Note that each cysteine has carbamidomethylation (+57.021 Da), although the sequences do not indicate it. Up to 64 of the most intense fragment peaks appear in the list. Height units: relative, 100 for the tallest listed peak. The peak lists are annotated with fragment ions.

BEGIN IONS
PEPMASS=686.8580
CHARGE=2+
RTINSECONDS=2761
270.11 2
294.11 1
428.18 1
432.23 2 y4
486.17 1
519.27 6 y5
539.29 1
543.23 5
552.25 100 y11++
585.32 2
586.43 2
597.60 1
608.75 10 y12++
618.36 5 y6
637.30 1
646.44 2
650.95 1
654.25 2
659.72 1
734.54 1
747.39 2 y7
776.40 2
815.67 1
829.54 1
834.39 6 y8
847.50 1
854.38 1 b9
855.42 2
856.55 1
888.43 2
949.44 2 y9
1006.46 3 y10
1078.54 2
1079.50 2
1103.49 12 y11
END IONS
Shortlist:
#1 VGLPGDSEVSGSLR - very high, 99%
PTMs: none | Theoretical neutral mass: 1371.6994 Da | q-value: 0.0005 | Protein's organism: Mus musculus | Neutral mass: 1371.701 Da | Order not fixed by the main ion series: V1-G2, G11-R14

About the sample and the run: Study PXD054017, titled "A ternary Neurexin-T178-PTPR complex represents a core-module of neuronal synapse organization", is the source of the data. The study covers Mus musculus and Rattus norvegicus. The sample: material: brain membrane fraction; treatment: affinity purification with anti-NRX3; method: Orbitrap Elite, CID top10. Protease used: trypsin. MS2 resolution: low (0.5 m/z tolerance).